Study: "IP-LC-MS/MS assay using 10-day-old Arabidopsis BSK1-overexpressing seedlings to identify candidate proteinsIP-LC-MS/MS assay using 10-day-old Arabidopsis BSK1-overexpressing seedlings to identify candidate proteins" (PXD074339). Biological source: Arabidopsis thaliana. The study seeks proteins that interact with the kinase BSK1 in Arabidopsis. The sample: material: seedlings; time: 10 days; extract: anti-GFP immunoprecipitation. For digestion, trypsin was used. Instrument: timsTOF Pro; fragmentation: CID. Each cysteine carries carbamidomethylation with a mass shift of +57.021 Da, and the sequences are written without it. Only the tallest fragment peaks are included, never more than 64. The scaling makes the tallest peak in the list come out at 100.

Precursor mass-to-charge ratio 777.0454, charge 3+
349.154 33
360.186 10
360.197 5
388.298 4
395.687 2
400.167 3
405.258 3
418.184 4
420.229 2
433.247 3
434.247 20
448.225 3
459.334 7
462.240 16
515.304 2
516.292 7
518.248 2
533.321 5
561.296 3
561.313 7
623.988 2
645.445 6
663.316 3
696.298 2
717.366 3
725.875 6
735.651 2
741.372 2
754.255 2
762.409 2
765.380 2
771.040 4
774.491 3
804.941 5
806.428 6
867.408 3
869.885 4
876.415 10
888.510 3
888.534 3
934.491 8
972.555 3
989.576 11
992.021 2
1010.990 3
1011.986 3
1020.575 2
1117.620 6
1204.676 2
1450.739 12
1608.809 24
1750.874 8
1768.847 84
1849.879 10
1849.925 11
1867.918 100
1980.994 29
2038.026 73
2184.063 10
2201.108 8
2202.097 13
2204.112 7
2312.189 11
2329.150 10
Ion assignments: 349.154 b4, 388.298 y3, 418.184 int(VCSA), 433.247 int(YGIV), 434.247 a5, 459.334 y4, 462.240 b5, 561.313 b6, 645.445 y6, 717.366 y13-NH3^2, 725.875 y13^2, 771.040 precursor-H2O^3, 774.491 y7, 876.415 y16-NH3^2, 888.510 y8, 972.555 y9-NH3, 989.576 y9, 1010.990 y19-NH3^2, 1450.739 y13, 1608.809 y15, 1768.847 y16, 1849.879 y17-H2O, 1867.918 y17, 1980.994 y18, 2038.026 y19, 2184.063 y20-NH3, 2201.108 y20, 2202.097 y20 M+1, 2329.150 precursor
Call: GAYGIVCSAMNSETNESVAIKK (90%)
Modified residues: only the fixed ones | Monoisotopic mass: 2328.1090 Da | Precursor mass error: +2.3 ppm | Matched intensity: 78% | Backbone bonds with an ion: 13 of 21 | Protein match: Mitogen-activated protein kinase 6 (MPK6, Q39026) | Residues: 72-93 | Taxon: Arabidopsis thaliana | Residues the ladder does not order: G1-A2, S8-A9, M10-E13, S17-V18, I20-K22